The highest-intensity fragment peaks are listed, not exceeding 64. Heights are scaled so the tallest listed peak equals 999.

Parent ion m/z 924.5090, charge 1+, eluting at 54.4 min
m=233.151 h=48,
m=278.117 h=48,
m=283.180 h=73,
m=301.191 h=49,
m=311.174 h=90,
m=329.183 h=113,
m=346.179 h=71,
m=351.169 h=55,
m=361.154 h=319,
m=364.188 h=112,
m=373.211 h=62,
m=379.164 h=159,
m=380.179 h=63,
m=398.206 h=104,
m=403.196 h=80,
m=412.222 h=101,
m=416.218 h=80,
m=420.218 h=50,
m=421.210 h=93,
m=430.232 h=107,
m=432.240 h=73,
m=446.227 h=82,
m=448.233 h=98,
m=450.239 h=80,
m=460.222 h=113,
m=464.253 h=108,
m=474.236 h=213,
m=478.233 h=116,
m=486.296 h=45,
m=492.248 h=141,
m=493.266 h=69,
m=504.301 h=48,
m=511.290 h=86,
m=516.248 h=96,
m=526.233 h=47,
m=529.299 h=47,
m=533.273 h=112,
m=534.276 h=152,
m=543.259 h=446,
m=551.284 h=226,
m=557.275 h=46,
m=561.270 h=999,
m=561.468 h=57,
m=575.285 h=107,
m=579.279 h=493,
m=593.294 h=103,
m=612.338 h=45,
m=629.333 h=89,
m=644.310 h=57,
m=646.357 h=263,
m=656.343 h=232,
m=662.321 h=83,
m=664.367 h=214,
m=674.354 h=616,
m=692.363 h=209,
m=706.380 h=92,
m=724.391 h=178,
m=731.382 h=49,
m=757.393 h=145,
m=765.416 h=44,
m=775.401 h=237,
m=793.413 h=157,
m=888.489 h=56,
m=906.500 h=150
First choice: SLYGGTITI
Reliability: 0.99
Modified residues: none; Error: +5.8 ppm; Bond coverage: 7 of 8; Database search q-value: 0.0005; Neutral mass: 923.502 Da; Order not shown by the fragments: S1-L2
Assignments:
- 561.270: b6-H2O
- 674.354: b7-H2O
- 579.279: b6
- 775.401: b8-H2O
- 551.284: a6
- 664.367: a7
- 692.363: b7
- 724.391: y7
- 379.164: internal YGGT
- 793.413: b8
- 906.500: p-H2O
- 478.233: b5
- 329.183: internal GGTI
- 460.222: b5-H2O
- 364.188: b3
- 421.210: b4
- 706.380: y7-H2O
- 403.196: b4-H2O
- 450.239: a5
- 373.211: internal GTIT
- 504.301: y5
- 233.151: y2
- 278.117: internal YGG
- 486.296: y5-H2O
- 765.416: a8

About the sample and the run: The biological source of the sample is Homo sapiens. Experimental condition: material: pancreatic islets; clinical group: non-diabetic donor; treatment: none (untreated); extract: HLA class I-bound peptides (W6/32 immunoprecipitation). Protease: none. The experiment used timsTOF SCP as its mass spectrometer.